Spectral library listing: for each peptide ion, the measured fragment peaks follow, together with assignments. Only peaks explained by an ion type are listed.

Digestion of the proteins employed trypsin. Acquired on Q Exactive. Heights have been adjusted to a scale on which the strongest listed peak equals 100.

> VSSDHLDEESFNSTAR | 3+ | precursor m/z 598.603
155.081 3 internal TA-18
158.093 11 y1-17
159.113 28 a2
169.097 5 b2-18
173.092 5 internal TA
175.119 51 y1
187.108 18 b2
199.072 3 internal ES-18
207.113 25 internal SF-28
217.082 4 internal ES
223.155 4 internal HL-28
229.130 4 y2-17
235.108 5 internal SF
245.077 5 internal DE
246.156 11 y2
251.151 5 internal HL
259.093 4 internal EE
262.118 4 internal FN
322.114 4 internal SDH-18
340.125 11 internal SDH
347.205 18 y3
427.158 15 internal SSDH
434.236 55 y4
481.205 4 internal DHLD
526.226 5 b5
531.253 14 y5-17
548.279 100 y5
639.310 4 b6
678.321 4 y6-17
695.348 36 y6
703.319 3 y12^2+
754.338 11 b7
765.350 3 y7-17
774.824 3 b14^2+
782.379 26 y7
883.381 14 b8
911.421 12 y8
1012.423 13 b9
1081.443 22 b10-18
1099.454 12 b10
1155.490 13 y10
1268.575 7 y11
Probability correct: 99%

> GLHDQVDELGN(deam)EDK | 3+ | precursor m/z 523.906
110.072 38 immonium H
129.102 50 y1-18
130.087 26 y1-17
143.118 7 a2
145.061 3 internal GN(deam)-28
147.113 42 y1
171.113 7 b2
173.056 17 internal GN(deam)
215.103 4 internal VD
215.139 9 internal EL-28
217.082 18 internal DE-28
225.124 3 internal EL-18
227.067 4 internal DE-18
243.134 3 internal EL
244.093 9 internal DQ
244.129 3 y2-18
245.077 33 internal DE
253.093 20 internal HD
262.140 47 y2
286.140 2 internal LGN(deam)
290.161 9 b3-18
302.098 7 internal GN(deam)E
308.172 14 b3
360.104 3 internal N(deam)ED
373.172 26 y3-18
381.151 4 internal HDQ
391.182 16 y3
417.125 7 internal GN(deam)ED
423.199 17 b4
506.210 11 y4
534.231 8 b5-17
551.257 41 b5
563.231 100 y5
622.330 4 a6
650.327 15 b6
676.315 31 y6
765.353 26 b7
787.346 8 y7-18
805.357 13 y7
876.385 3 b8-18
894.396 25 b8
920.384 10 y8
Probability correct: 99%

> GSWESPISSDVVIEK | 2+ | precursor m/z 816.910
129.102 10 y1-18
130.086 3 y1-17
147.113 11 y1
159.092 100 immonium W
258.145 7 y2-18
276.156 6 y2
280.166 3 internal SPI-18
298.176 2 internal SPI
313.129 24 b3-18
331.140 7 b3
385.151 3 internal SWE-18
389.239 13 y3
403.161 10 internal SWE
432.187 3 a4
442.172 6 b4-18
460.182 3 b4
488.308 10 y4
500.236 6 internal PISSD
529.204 9 b5-18
547.214 3 b5
578.315 2 y11-18^2+
587.375 3 y5
599.304 11 internal PISSDV
789.435 3 y7
876.467 18 y8
989.549 6 y9
1086.604 55 y10
1173.635 20 y11
1302.678 3 y12
Probability correct: 99%